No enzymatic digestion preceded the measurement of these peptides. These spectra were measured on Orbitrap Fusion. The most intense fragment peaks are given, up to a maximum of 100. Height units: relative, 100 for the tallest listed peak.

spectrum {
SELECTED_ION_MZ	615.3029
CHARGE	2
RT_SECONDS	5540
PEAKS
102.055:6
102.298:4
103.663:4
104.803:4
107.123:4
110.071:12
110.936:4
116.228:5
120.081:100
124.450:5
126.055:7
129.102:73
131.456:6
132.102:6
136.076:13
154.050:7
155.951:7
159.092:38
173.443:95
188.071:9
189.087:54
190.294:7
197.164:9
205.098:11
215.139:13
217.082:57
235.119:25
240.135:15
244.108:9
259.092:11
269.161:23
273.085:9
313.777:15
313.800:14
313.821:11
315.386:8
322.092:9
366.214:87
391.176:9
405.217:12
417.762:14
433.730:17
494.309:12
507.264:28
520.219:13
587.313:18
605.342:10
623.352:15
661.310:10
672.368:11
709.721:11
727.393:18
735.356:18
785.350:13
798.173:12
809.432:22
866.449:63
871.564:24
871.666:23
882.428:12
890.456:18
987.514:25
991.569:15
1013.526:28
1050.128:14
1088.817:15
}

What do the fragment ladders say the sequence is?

For the precursor at m/z 615.3029 in charge state 2+, the neutral mass is 1228.591 Da.

Beginning at water plus a proton (19.018), read the y ions from the C-terminus:
y1 132.102: +113.084 = L/I
y2 269.161: +137.059 = H
y3 366.214: +97.053 = P
y4 494.309: +128.095 = K
y5 623.352: +129.043 = E
y6 809.432: +186.080 = W
y7 866.449: +57.017 = G
y8 1013.526: +147.077 = F
Delta mass, final y ion to intact peptide (MH+): 216.07 = a mass that would fit D + T, or E + S

From these steps alone: (216.07 Da)FGWEKPHL. L is written for L/I.

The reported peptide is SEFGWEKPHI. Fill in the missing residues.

SE accounts for the 216.07 gap (calc. 216.075).
Its calculated mass is 1228.588 Da, and the precursor gives 1228.591.

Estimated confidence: firm, 99%
Peaks accounted for: 120.081 is imm F; 366.214 is y3+; 866.449 is y7+; 217.082 is b2+; 189.087 is a2+; 159.092 is imm W; 1013.526 is y8+; 507.264 is y8++; 235.119 is int. PH; 269.161 is y2+; 809.432 is y6+; 433.730 is y7++; 623.352 is y5+; 520.219 is int. EFGW; 494.309 is y4+; 405.217 is y6++; 110.071 is imm H; 205.098 is int. FG; 605.342 is y5-H2O+; 391.176 is int. FGW; 244.108 is int. GW; 102.055 is imm E; 132.102 is y1+